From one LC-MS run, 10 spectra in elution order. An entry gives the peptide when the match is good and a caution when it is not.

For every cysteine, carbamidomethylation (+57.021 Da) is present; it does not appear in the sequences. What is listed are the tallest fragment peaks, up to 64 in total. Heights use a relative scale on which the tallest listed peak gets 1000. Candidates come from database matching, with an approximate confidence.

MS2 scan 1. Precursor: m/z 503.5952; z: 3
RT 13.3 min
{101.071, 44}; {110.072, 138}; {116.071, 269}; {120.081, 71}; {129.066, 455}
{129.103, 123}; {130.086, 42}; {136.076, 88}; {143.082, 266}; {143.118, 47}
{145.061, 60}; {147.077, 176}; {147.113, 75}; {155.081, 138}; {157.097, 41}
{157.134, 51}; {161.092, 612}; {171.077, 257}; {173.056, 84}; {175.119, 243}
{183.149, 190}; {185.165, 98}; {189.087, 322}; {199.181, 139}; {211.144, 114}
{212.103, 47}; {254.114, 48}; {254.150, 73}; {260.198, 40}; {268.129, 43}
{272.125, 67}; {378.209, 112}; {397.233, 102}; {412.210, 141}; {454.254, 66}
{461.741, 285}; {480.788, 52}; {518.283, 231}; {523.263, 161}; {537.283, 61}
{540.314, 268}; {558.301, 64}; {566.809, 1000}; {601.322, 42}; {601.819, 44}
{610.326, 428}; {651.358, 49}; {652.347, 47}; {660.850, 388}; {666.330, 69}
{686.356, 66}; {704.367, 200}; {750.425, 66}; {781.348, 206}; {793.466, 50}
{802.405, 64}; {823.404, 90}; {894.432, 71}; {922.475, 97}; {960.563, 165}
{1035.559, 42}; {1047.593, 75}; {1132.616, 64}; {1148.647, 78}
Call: no confident match

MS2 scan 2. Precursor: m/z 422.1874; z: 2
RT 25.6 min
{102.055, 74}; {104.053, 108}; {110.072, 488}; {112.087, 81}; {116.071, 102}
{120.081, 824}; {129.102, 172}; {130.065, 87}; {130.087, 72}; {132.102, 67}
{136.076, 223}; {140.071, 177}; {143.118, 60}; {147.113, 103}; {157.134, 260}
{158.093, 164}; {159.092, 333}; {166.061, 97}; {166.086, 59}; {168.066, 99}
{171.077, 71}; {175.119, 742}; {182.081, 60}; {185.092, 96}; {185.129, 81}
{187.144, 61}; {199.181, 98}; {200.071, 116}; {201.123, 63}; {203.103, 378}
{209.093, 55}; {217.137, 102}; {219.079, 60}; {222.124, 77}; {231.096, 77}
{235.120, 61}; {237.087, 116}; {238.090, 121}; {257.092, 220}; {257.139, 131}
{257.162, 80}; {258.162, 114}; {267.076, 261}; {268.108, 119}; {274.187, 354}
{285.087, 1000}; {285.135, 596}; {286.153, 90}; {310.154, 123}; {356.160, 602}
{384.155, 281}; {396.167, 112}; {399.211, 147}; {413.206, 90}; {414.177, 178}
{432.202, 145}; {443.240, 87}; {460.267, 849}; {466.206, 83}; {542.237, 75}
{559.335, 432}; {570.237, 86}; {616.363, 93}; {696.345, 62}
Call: no confident match

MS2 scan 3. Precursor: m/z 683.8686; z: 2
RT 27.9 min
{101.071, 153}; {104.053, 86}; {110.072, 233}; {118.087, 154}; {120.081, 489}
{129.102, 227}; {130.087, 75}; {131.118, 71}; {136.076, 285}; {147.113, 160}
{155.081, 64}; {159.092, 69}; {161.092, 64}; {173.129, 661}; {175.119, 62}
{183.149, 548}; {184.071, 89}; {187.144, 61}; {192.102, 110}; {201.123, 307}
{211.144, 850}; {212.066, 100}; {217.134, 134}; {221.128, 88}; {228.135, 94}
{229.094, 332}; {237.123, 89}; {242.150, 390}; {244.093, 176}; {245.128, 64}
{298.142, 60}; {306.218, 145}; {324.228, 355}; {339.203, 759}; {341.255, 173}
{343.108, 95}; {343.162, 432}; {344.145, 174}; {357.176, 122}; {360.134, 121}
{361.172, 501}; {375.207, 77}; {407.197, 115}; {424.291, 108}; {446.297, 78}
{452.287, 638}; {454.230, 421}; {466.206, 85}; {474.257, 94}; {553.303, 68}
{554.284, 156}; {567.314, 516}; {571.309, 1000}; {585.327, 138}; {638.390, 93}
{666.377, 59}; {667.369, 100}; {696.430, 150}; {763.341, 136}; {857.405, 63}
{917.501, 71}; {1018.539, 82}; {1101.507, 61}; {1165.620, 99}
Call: unidentified

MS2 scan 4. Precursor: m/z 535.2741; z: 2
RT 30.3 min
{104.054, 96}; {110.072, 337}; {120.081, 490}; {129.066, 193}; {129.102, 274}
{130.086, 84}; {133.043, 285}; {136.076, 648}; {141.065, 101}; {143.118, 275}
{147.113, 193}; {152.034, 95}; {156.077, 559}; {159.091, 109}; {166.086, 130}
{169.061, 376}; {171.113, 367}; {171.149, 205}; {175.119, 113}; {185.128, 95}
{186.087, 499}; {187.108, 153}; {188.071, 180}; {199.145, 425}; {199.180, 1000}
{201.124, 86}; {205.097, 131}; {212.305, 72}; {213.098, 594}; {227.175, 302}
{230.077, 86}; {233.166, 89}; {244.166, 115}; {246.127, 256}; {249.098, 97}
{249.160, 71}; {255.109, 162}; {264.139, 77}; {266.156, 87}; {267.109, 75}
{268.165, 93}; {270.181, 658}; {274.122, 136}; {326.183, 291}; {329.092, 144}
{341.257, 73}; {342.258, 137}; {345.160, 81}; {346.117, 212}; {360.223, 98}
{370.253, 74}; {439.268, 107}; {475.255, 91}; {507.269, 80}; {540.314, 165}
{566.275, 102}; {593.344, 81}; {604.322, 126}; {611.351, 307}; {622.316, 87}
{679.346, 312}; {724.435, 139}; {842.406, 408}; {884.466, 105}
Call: no reliable match

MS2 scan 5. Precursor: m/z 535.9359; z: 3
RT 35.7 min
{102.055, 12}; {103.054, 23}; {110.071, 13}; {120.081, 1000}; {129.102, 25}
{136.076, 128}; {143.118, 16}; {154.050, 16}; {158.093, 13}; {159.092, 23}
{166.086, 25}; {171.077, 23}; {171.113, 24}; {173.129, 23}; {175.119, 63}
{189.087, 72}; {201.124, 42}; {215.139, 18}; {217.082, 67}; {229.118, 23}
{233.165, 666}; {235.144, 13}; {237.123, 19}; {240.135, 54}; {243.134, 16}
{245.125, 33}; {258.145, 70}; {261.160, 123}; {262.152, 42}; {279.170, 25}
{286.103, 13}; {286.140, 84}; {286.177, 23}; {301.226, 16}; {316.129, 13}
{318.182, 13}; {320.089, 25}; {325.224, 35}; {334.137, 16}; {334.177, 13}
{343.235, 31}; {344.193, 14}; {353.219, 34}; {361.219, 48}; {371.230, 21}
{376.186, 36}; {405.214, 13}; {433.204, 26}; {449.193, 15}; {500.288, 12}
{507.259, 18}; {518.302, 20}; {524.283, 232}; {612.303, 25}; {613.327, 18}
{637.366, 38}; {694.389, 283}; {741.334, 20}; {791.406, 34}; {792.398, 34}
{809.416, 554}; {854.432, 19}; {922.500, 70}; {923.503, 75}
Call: no reliable match

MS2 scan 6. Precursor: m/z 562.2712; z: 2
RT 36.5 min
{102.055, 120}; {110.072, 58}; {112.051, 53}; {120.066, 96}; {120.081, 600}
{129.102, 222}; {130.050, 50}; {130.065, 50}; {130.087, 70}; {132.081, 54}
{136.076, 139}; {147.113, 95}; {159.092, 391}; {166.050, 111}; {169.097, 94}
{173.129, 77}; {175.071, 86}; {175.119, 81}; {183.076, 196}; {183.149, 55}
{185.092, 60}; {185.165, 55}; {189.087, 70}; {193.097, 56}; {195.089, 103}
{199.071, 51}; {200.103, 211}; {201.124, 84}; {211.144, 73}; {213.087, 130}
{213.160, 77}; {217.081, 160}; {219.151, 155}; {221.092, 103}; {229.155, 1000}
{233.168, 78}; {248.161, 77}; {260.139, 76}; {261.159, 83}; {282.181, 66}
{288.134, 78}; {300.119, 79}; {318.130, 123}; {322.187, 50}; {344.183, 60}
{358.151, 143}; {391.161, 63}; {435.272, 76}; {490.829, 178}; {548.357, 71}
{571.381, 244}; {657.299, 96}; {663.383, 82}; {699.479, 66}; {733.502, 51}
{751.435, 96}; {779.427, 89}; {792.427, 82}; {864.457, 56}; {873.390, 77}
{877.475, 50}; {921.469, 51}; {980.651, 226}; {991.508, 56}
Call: DSEEDILFR
Certainty: 0.90
PTMs: none
Monoisotopic mass: 1122.5193 Da
Cleavages seen: 7 of 8
Fragment assignments: immonium E at 102.055 | immonium F at 120.081 | a(2) at 175.071 | y(1) at 175.119 | y(2) at 322.187 | y(3) at 435.272 | y(4) at 548.357 | y(5) at 663.383 | y(6) at 792.427 | y(7) at 921.469

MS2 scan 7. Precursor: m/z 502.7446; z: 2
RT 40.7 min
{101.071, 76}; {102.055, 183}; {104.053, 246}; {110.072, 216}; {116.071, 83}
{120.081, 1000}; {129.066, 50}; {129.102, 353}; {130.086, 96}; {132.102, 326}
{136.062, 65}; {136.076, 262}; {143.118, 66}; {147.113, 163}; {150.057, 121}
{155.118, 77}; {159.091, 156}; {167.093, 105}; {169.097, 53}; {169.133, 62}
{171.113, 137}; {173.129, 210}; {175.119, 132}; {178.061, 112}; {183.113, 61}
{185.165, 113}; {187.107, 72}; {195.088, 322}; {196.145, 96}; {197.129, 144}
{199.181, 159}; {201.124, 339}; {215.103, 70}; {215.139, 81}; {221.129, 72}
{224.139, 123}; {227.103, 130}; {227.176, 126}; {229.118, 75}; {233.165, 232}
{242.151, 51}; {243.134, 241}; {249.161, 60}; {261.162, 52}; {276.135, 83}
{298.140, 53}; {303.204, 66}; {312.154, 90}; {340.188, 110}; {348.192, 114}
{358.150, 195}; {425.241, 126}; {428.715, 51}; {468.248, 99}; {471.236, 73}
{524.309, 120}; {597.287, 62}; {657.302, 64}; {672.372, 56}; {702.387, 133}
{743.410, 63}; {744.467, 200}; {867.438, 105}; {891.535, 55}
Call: no confident match

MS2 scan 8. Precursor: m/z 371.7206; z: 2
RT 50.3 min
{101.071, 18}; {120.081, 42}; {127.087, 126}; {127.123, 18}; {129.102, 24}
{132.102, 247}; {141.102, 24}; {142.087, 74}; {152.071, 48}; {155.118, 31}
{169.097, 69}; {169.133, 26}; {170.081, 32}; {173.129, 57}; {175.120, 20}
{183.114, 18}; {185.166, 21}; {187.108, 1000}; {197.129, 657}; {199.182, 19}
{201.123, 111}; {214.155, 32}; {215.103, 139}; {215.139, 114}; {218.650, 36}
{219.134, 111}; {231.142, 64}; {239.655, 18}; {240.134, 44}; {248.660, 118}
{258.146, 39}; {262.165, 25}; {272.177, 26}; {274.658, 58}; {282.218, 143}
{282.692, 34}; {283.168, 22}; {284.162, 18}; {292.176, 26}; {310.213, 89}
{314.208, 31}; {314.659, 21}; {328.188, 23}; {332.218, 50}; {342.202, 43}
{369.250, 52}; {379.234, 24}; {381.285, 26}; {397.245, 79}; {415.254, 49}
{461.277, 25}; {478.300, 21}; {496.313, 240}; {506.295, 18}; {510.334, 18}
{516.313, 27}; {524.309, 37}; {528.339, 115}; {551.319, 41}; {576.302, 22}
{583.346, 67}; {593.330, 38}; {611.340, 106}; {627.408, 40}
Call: unassigned

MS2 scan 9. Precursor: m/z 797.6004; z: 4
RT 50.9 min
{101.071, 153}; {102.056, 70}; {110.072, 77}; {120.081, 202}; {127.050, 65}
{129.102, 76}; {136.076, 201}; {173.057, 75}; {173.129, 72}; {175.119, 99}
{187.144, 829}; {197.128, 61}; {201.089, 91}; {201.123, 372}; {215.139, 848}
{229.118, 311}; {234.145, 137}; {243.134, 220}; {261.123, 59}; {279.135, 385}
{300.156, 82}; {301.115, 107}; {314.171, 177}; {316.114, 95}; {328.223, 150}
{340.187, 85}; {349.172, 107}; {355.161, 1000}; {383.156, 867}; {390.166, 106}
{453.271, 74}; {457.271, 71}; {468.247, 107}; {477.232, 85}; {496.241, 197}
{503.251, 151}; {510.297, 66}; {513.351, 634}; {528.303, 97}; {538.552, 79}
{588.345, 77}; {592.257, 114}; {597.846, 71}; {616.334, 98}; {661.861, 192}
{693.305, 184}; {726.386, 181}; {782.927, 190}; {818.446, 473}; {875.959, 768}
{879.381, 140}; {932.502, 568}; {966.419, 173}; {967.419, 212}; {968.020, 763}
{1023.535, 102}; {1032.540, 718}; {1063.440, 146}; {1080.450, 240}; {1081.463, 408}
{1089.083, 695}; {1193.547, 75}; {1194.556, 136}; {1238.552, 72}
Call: unassigned

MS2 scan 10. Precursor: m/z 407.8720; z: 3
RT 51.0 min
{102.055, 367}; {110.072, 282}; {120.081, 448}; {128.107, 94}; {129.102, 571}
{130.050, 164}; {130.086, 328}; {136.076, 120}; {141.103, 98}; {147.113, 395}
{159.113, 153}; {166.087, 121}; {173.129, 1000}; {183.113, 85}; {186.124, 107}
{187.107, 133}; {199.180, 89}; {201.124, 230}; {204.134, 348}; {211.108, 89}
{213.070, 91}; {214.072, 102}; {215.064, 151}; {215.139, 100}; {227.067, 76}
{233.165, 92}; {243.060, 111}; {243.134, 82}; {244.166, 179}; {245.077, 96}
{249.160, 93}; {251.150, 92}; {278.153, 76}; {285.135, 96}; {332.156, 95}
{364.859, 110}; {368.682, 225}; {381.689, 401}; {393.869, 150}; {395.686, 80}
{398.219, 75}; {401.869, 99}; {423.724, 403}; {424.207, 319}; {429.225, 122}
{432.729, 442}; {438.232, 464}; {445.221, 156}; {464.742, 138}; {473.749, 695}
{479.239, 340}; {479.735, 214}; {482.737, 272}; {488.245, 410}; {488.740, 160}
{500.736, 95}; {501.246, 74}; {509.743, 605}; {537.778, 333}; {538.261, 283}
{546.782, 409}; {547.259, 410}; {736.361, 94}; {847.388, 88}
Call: unknown

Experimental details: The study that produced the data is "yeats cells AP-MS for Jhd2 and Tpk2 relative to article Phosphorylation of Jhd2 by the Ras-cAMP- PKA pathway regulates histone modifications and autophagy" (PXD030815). Derived from Saccharomyces cerevisiae. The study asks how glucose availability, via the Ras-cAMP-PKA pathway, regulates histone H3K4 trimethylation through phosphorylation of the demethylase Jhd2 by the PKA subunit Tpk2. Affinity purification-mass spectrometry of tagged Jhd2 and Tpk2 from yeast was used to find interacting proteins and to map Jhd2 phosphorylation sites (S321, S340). The sample: material: affinity-purified protein complexes from cell lysate; medium: YPD rich medium; time: grown to OD600 1.0; extract: anti-FLAG or IgG bead affinity purification, on-bead trypsin digest. Proteolytic enzyme: trypsin. Measured on Q Exactive HF (HCD).